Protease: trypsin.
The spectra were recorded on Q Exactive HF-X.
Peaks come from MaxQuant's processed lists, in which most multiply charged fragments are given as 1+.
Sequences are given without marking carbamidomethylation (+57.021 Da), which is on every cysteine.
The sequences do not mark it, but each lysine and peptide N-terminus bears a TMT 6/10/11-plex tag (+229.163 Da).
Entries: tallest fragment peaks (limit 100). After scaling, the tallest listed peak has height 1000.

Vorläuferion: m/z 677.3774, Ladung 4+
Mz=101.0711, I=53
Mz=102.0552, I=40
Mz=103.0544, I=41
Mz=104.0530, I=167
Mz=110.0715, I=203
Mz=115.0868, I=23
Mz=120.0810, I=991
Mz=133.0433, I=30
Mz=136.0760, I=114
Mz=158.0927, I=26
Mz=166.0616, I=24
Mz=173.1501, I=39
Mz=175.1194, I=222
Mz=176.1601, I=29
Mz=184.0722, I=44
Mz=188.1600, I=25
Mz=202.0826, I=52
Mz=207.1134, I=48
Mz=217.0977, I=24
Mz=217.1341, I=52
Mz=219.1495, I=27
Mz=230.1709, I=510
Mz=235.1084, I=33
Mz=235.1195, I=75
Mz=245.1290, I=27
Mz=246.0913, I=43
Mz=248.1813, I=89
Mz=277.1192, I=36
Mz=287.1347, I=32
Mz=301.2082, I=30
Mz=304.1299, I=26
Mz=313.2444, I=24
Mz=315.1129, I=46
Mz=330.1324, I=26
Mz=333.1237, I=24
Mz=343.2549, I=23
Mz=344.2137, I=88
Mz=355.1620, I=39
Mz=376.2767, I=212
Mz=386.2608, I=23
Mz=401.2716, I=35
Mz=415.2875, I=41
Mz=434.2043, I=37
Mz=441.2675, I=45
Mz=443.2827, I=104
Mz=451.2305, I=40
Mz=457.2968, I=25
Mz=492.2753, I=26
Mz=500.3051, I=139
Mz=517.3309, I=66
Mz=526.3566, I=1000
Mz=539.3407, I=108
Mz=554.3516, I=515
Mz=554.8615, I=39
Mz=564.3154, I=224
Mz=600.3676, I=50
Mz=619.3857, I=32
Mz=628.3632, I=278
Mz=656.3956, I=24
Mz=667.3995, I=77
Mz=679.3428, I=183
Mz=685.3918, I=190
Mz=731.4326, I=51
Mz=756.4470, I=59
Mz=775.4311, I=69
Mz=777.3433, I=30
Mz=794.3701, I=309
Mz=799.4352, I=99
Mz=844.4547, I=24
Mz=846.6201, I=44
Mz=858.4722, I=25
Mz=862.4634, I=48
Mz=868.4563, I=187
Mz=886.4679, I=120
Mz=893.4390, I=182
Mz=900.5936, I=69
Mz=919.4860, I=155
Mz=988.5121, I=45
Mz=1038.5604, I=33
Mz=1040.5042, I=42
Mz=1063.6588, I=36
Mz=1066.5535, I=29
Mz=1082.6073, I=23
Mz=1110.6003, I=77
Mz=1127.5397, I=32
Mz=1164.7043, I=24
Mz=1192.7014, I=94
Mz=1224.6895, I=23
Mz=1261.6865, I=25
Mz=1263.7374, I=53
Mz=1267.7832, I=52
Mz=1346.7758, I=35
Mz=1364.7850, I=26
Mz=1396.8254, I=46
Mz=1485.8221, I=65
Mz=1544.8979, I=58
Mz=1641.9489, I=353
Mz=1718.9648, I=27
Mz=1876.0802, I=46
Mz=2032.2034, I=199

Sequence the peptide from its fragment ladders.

The neutral mass is 2705.480 Da for the 4+ precursor at m/z 677.3774.

y series, reading in from the C-terminus, initial value water plus a proton (19.018):
y1 376.2767: +357.2589 = K(+229.16)
y2 539.3407: +163.0640 = Y
y3 667.3995: +128.0588 = Q
y(n) 1267.7832: +600.3837 = an unassigned stretch
y(n) 1396.8254: +129.0422 = E
Going from the last y ion to the whole peptide (MH+): 1309.66 = an unassigned stretch

b fragments, read from the N-terminus, starting with one proton (1.007):
b1 344.2137: +343.2064 = N with the terminal +229.16
b2 443.2827: +99.0690 = V
b3 500.3051: +57.0224 = G
b4 628.3632: +128.0581 = Q
b5 775.4311: +147.0679 = F
b6 862.4634: +87.0323 = S
b7 919.4860: +57.0226 = G
b8 1066.5535: +147.0675 = F

Between the cleavages of b 1066.5535 and y 1396.8254, by the precursor mass: 244.12 = possibly F + P, or L/I + M

That gives NVGQFSGF(244.12 Da)E(600.3837 Da)QYK; these steps do not settle the rest.

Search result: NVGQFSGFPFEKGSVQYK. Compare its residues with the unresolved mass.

PF accounts for the 244.12 gap (calc. 244.121).
K[TMT6plex]GSV accounts for the 600.3837 gap (calc. 600.380).
The whole peptide comes to 2705.479 Da, against 2705.480 measured.

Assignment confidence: 99%
Peak annotations:
* 376.2767 = y1 +K
* 539.3407 = y2 +Y
* 667.3995 = y3 +Q
* 1267.7832 = y7
* 1396.8254 = y8 +E
* 344.2137 = b1 +N
* 443.2827 = b2 +V
* 500.3051 = b3 +G
* 628.3632 = b4 +Q
* 775.4311 = b5 +F
* 862.4634 = b6 +S
* 919.4860 = b7 +G
* 1066.5535 = b8 +F
* 844.4547 = b6-H2O
* 415.2875 = a2
* 600.3676 = a4
* 1038.5604 = a8
* 731.4326 = internal PFEK
* 101.0711 = Imm-Q
* 102.0552 = Imm-E
* 120.0810 = Imm-F
* 136.0760 = Imm-Y
* 230.1709 = cleaved tag